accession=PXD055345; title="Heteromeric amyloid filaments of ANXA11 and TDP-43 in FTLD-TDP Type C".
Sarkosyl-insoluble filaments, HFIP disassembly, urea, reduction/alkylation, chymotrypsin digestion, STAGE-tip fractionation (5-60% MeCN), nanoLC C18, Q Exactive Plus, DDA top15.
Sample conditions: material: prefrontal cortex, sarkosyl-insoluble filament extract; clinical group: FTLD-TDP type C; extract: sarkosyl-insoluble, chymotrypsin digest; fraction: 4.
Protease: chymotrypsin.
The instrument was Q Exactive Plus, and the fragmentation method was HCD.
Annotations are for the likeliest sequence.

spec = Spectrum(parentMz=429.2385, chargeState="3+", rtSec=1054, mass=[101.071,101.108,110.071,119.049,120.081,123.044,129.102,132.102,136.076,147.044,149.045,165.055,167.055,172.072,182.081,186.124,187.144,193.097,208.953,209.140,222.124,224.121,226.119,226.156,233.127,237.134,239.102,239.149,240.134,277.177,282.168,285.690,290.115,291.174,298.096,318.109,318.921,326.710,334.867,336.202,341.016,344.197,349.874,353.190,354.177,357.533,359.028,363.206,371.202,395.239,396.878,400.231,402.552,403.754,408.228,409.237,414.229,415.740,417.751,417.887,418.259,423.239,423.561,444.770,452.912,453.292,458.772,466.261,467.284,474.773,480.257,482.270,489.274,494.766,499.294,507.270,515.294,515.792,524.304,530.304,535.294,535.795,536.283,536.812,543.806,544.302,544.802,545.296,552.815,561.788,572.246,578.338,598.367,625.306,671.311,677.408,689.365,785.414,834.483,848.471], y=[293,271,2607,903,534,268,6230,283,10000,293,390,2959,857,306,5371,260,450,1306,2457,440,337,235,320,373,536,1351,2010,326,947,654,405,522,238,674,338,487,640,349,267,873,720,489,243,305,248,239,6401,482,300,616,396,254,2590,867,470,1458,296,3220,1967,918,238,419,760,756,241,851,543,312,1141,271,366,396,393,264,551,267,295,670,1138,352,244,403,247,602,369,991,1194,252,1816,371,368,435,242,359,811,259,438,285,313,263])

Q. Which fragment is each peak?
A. 182.08 y_1; 239.10 y_2; 371.20 b_3; 499.29 b_4; 598.37 b_5; 834.48 b_7; 417.75 b_7²⁺; 467.28 b_8²⁺; 524.30 b_9²⁺; 552.82 b_10²⁺; 572.25 y_5-NH3; 671.31 y_6-NH3; 239.15 b_2-H2O; 240.13 b_2-NH3; 120.08 b_2-H2O²⁺; 353.19 b_3-H2O; 354.18 b_3-NH3; 482.27 b_4-NH3; 291.17 b_5-NH3²⁺; 409.24 b_7-NH3²⁺; 458.77 b_8-NH3²⁺; 515.29 b_9-H2O²⁺; 515.79 b_9-NH3²⁺; 543.81 b_10-H2O²⁺; 544.30 b_10-NH3²⁺; 101.11 a_1; 423.24 parent-H2O³⁺; 423.56 parent-NH3³⁺; 172.07 int NG; 209.14 int VH-CO; 237.13 int VH; 336.20 int VVH; 101.07 imm Q; 110.07 imm H; 136.08 imm Y; 544.80 b_10-NH3²⁺+i

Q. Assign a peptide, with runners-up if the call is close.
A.
#1 KQNKVVHVNGY: high, 99%

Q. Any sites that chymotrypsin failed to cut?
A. None were missed.

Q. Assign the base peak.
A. The ion at m/z 136.076 is imm Y, corresponding to the immonium ion of tyrosine.

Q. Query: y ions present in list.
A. y1 and y2.